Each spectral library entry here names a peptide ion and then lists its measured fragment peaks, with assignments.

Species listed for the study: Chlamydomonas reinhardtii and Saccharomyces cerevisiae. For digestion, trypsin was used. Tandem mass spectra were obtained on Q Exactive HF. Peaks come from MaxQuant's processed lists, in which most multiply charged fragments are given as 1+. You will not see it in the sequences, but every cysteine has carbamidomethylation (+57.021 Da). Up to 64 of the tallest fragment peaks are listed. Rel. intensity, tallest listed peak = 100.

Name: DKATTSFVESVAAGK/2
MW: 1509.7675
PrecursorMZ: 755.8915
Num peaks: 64
110.07 14
119.00 9
120.08 18 immonium F
122.08 7
129.06 7
129.07 8
129.10 100 y1-H2O
130.09 16 y1-NH3
134.99 26
135.05 10
136.08 12
140.11 12
143.12 9
144.05 7
147.11 30 y1
150.99 9
153.00 12
160.04 9
171.11 11
173.13 9
175.12 62
176.02 12
178.05 43
185.13 12
185.16 12
201.13 14
203.02 7
204.14 20 y2
205.04 8
210.03 75
211.11 7
213.16 8
224.94 16
226.02 7
226.12 34 b2-H2O
228.14 16
242.15 10 internal VAA
244.13 28 b2
244.16 9
258.14 8 y3-NH3
275.17 17 y3
297.16 15 b3-H2O
315.17 25 b3
322.19 8
329.18 8 y4-NH3
335.18 7
346.21 26 y4
398.20 8 b4-H2O
481.25 7
482.25 8
485.28 29
532.31 15 y6
592.27 9
661.35 11 y7
689.38 12 y14-H2O 2+
738.40 15
746.88 10 parent-H2O 2+
760.42 10 y8
763.40 8
907.50 15 y9
994.52 24 y10
1095.57 29 y11
1196.63 24 y12
1267.65 39 y13
Certainty: 0.99

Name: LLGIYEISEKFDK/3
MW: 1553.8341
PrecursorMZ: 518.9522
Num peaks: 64
110.07 10
119.00 6
120.08 53 immonium F
129.10 55 y1-H2O
130.09 18 y1-NH3
134.99 9
136.08 100 immonium Y
143.12 46 internal LG-CO
147.11 29 y1
157.10 8
167.06 25
171.11 14 internal LG
173.13 7 internal IS-CO
175.12 18
178.05 6
185.16 11
189.07 22
199.18 97 a2
201.12 10 internal IS
210.03 8
219.15 9
224.50 7
227.18 21 b2
239.10 8
249.11 15
262.14 6 y2
265.12 18 internal YE-CO
284.20 12 b3
293.11 38 internal YE
293.17 9
299.06 95
307.15 6
318.22 14
334.18 13 internal GIY
344.98 15
359.03 15
377.14 10
409.21 11 y3
415.04 24
442.28 7
463.22 10 internal GIYE
488.75 14
490.23 8
509.76 11
537.30 15 y4
607.27 6
648.32 7
666.35 7 y5
720.36 7
735.37 7 y6-H2O
749.42 40
753.38 58 y6
824.43 9
866.46 53 y7
891.41 15
905.51 9
908.44 31
977.49 21 y8-H2O
993.53 30
995.51 40 y8
1001.50 15
1019.51 68
1158.57 71 y9
1328.68 17 y11
Certainty: 0.99